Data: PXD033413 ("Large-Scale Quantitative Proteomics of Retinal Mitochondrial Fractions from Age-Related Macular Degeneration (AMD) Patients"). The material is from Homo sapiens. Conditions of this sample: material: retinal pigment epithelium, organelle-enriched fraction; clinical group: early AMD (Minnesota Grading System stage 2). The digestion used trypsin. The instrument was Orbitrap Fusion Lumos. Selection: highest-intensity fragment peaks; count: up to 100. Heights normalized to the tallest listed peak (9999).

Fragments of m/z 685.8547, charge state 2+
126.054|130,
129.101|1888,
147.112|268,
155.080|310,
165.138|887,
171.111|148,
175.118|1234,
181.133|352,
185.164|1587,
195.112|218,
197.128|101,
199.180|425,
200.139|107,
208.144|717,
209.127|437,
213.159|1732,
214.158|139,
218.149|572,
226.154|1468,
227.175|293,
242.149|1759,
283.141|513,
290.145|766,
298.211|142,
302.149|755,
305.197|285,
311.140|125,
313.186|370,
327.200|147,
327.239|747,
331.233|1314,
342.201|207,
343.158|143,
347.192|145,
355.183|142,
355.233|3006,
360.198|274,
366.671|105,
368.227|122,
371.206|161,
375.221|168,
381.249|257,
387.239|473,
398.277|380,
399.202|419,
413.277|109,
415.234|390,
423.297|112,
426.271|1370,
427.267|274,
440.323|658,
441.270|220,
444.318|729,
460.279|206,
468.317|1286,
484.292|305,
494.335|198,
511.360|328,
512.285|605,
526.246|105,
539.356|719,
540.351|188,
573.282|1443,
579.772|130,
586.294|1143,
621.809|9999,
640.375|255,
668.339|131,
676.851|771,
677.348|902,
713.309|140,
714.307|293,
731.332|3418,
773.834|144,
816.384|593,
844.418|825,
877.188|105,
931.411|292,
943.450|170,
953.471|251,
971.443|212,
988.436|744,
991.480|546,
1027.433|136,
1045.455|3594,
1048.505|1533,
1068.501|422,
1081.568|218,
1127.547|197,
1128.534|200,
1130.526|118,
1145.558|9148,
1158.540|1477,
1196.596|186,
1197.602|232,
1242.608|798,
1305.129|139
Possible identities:
1) KPPGFLPTNEDR (confident, 99%)
PTMs: none | Formula: C61H95N17O19 | Theoretical neutral mass: 1369.6990 Da | Error: -3.0 ppm | Intensity explained: 52% | Taxon: Homo sapiens | Observed mass: 1369.695 Da
Ion assignments:
ion	m/z
y11 2+	621.809
y10	1145.558
y6	731.332
y9	1048.505
b2	226.154
y10 2+	573.282
y1	175.118
p-NH3 2+	677.348
y7	844.418
y11	1242.608
p-H2O 2+	676.851
y2	290.145
internal PGF	302.149
b2-H2O	208.144
internal PPGFL	512.285
y8	991.480
b2-NH3	209.127
internal PPGF	399.202
internal PGFL	415.234
internal PG	155.080
y6-NH3	714.307
b3-H2O	305.197
b6	640.375
b11 isotope	1197.602
internal PP	195.112
b10	1081.568
y10-NH3	1128.534
y10-H2O	1127.547
b11	1196.596
Probable co-eluting peptide: VLIGGDETPEGQR/2 at m/z 685.85, with b2 213.159, y3 360.198, y5 586.294, y7 816.384, y8 931.411, y9 988.436, y10 1045.455, y11 1158.540